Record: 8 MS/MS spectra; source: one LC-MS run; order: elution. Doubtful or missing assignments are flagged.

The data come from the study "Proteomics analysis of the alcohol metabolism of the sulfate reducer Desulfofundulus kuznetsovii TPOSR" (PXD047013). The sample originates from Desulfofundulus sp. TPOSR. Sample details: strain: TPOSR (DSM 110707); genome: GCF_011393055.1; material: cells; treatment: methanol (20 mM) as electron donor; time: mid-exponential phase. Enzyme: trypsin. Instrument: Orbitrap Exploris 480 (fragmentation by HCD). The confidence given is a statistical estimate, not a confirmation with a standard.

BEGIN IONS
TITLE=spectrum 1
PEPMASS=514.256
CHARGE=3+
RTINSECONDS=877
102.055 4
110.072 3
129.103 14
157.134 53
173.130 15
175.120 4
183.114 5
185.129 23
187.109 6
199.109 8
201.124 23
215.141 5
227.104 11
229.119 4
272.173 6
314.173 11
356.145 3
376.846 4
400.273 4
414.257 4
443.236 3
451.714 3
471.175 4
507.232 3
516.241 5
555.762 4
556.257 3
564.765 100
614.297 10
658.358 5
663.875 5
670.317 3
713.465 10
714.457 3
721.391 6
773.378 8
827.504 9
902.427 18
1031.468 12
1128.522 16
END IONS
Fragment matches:
y1	175.120
y2	272.173
y3	400.273
y5	658.358
y6	773.378
y7	902.427
y7 2+	451.714
y8	1031.468
y8 2+	516.241
y9	1128.522
y9 2+	564.765
y10 2+	614.297
b2	185.129
b3	314.173
y8-H2O 2+	507.232
y9-H2O 2+	555.762
y9-NH3 2+	556.257
a2	157.134
PE-CO internal	199.109
EV-CO internal	201.124
PE internal	227.104
EV internal	229.119
PEE internal	356.145
PEED internal	471.175
immonium E	102.055
Ranking:
1. AIEVPEEDEEKPR (prob. 0.99)
Explained intensity: 78%
Backbone bonds with an ion: 10 of 12
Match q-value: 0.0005

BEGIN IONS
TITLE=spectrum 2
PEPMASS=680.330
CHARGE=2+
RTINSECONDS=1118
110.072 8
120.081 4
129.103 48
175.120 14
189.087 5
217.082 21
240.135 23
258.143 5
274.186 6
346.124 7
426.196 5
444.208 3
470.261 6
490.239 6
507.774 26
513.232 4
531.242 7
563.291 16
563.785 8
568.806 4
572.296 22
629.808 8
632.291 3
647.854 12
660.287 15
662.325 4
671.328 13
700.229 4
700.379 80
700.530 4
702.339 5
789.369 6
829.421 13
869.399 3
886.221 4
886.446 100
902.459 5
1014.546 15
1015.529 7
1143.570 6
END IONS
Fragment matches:
y1	175.120
y3	490.239
y5	700.379
y6	829.421
y7	886.446
y8	1014.546
y8 2+	507.774
y9	1143.570
y9 2+	572.296
y10 2+	629.808
b2	217.082
b3	346.124
b5	531.242
b6	660.287
y9-H2O 2+	563.291
y9-NH3 2+	563.785
b5-H2O	513.232
a2	189.087
a6	632.291
prec-H2O 2+	671.328
EK-H2O internal	240.135
EK internal	258.143
EKGE internal	444.208
Ranking:
1. TDEKGEPLWER (prob. 0.90)
Explained intensity: 76%
Backbone bonds with an ion: 8 of 10
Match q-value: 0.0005

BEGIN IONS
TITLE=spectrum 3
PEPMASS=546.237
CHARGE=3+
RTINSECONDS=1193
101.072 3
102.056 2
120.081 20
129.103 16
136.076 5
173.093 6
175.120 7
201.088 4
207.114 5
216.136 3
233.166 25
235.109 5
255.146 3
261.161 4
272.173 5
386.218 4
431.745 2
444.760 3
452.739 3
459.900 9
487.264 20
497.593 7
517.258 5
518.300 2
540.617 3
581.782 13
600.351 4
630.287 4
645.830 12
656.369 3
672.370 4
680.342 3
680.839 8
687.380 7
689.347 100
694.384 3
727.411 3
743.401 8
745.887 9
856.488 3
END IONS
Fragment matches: none
Ranking: no reliable match

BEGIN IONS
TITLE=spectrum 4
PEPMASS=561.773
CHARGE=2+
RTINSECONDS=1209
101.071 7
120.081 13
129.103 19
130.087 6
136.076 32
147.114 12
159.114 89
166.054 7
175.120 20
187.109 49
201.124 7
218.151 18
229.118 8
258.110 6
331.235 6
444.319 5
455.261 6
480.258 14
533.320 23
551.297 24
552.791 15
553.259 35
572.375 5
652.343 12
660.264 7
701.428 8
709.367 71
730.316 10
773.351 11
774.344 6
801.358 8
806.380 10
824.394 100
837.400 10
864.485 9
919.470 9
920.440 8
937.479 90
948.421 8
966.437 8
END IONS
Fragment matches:
y1	175.120
y6	837.400
y7	966.437
b5	730.316
b6	801.358
b7	948.421
prec-NH3 2+	553.259
immonium F	120.081
Ranking:
1. REWEEAFR (prob. 0.90)
Explained intensity: 14%
Backbone bonds with an ion: 5 of 7
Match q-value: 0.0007

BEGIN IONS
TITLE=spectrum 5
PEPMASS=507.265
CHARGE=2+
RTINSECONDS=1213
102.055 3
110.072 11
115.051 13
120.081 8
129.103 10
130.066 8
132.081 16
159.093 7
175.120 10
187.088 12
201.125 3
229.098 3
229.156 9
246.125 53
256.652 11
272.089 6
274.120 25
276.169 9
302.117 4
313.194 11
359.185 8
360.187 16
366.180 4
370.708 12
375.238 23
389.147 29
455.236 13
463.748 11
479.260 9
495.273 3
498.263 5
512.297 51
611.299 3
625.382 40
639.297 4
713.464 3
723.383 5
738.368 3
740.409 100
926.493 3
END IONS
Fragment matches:
y1	175.120
y2	276.169
y3	375.238
y4	512.297
y4 2+	256.652
y5	625.382
y5 2+	313.194
y6	740.409
y6 2+	370.708
y7	926.493
y7 2+	463.748
b2	274.120
b3	389.147
b5	639.297
b6	738.368
y4-NH3	495.273
y6-NH3	723.383
y7-NH3 2+	455.236
a2	246.125
a5	611.299
prec-H2O 2+	498.263
VT internal	201.125
WD internal	302.117
DLH internal	366.180
immonium H	110.072
immonium W	159.093
Ranking:
1. SWDLHVTR (prob. 0.99)
Explained intensity: 79%
Backbone bonds with an ion: 7 of 7
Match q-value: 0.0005

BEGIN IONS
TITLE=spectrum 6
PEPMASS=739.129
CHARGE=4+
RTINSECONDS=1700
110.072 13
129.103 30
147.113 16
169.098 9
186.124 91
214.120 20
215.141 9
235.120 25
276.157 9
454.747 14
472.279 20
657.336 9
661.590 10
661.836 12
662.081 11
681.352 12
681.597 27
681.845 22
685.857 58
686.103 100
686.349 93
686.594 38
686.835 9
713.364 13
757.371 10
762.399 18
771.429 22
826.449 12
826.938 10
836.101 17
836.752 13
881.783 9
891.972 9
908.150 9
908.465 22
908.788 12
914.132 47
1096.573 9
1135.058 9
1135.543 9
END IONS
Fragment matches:
y1	147.113
y2	276.157
y4	472.279
y7	771.429
y8 2+	454.747
y10	1096.573
y14 2+	762.399
y15 2+	826.449
y16 2+	891.972
y22 3+	836.101
y23 3+	881.783
y23 4+	661.590
y24 3+	914.132
b2	214.120
y1-H2O	129.103
a2	186.124
immonium H	110.072
y23 4+ M+1	661.836
y23 4+ M+2	662.081
Ranking:
1. NVPHTGHEWLMKGAWLSTHGELPVEK (prob. 0.90)
Explained intensity: 43%
Backbone bonds with an ion: 12 of 25
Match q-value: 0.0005

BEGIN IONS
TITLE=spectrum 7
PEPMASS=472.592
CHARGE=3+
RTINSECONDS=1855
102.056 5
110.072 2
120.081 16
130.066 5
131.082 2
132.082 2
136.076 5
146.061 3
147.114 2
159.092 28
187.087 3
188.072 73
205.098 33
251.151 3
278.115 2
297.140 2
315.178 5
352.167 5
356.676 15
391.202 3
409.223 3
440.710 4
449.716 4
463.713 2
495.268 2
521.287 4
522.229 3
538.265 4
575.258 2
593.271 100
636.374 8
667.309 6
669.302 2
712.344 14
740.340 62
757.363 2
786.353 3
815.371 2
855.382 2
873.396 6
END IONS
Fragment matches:
y1	147.114
y5	636.374
b2	251.151
b4	409.223
b5	538.265
b6	667.309
y8-H2O 2+	495.268
immonium E	102.056
immonium H	110.072
immonium Y	136.076
Ranking:
1. HLSAEEIYNLVK (prob. 0.90)
Explained intensity: 9%
Backbone bonds with an ion: 6 of 11
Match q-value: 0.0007

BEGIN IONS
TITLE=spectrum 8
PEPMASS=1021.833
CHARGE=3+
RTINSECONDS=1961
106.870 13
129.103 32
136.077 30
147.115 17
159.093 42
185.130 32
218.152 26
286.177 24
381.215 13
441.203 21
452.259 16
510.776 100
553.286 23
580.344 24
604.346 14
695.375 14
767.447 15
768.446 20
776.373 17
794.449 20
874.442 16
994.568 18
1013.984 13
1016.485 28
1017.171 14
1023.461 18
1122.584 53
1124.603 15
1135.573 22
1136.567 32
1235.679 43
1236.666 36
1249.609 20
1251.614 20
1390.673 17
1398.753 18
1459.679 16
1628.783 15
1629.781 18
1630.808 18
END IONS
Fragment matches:
y1	147.115
y2	218.152
y3	381.215
y4	452.259
y5	580.344
y6	695.375
y7	794.449
y9 2+	510.776
y10	1135.573
y11	1249.609
b2	185.130
b3	286.177
b7	767.447
b10	1122.584
b11	1235.679
b12	1398.753
b14	1628.783
y1-H2O	129.103
b10-NH3 2+	553.286
DPEV internal	441.203
immonium Y	136.077
immonium W	159.093
b14 M+1	1629.781
Ranking:
1. IATPLRDPEEIYDDWNDPEVDKAYAK (prob. 0.99)
Explained intensity: 66%
Backbone bonds with an ion: 17 of 25
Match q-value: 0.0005